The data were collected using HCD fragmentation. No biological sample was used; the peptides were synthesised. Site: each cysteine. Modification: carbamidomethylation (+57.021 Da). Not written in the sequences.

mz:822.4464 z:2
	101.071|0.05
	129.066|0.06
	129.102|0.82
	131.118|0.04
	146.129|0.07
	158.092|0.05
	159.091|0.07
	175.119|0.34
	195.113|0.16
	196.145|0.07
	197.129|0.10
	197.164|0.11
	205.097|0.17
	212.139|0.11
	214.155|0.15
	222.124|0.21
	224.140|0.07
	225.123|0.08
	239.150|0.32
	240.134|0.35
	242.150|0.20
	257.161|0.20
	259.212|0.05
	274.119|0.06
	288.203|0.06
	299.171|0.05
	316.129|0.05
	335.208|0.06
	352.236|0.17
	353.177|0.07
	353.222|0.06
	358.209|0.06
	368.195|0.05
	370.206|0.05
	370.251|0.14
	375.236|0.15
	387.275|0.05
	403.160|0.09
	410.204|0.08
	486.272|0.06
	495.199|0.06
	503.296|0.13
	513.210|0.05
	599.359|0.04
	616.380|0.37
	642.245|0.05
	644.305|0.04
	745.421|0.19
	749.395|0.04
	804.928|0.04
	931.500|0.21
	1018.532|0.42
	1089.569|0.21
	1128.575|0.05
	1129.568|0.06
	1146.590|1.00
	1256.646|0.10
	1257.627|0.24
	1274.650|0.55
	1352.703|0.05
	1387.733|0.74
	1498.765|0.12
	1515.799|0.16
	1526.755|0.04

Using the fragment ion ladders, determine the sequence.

From precursor m/z 822.4464 and charge 2+, the neutral mass comes to 1642.878 Da.

y ions, from the C-terminus, starting at water plus a proton (19.018):
y1 175.119: +156.101 = R
y2 288.203: +113.084 = L/I
y3 375.236: +87.033 = S
y4 503.296: +128.060 = Q
y5 616.380: +113.084 = L/I
y6 745.421: +129.041 = E
y7 931.500: +186.079 = W
y8 1018.532: +87.032 = S
y9 1089.569: +71.037 = A
y10 1146.590: +57.021 = G
y11 1274.650: +128.060 = Q
y12 1387.733: +113.083 = L/I
y13 1515.799: +128.066 = Q
From the final y ion to the whole peptide (MH+): 128.09 = K

The peptide that matches is KQLQGASWELQSLR, with a calculated mass of 1642.879 Da. These steps cannot tell L from I.

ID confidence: confident
Ions assigned:
- 101.071: imm(Q)
- 129.066: GA internal
- 158.092: y1-NH3
- 159.091: imm(W)
- 175.119: y1
- 214.155: QL-CO internal
- 239.150: b2-H2O
- 240.134: b2-NH3
- 242.150: QL internal
- 257.161: b2
- 274.119: SW internal
- 288.203: y2
- 299.171: LQG internal
- 316.129: WE internal
- 352.236: b3-H2O
- 353.222: b3-NH3
- 358.209: y3-NH3
- 370.206: QLQ internal
- 375.236: y3
- 403.160: SWE internal
- 486.272: y4-NH3
- 503.296: y4
- 616.380: y5
- 745.421: y6
- 749.395: y13-H2O++
- 931.500: y7
- 1018.532: y8
- 1089.569: y9
- 1128.575: y10-H2O
- 1129.568: y10-NH3
- 1146.590: y10
- 1256.646: y11-H2O
- 1257.627: y11-NH3
- 1274.650: y11
- 1387.733: y12
- 1498.765: y13-NH3
- 1515.799: y13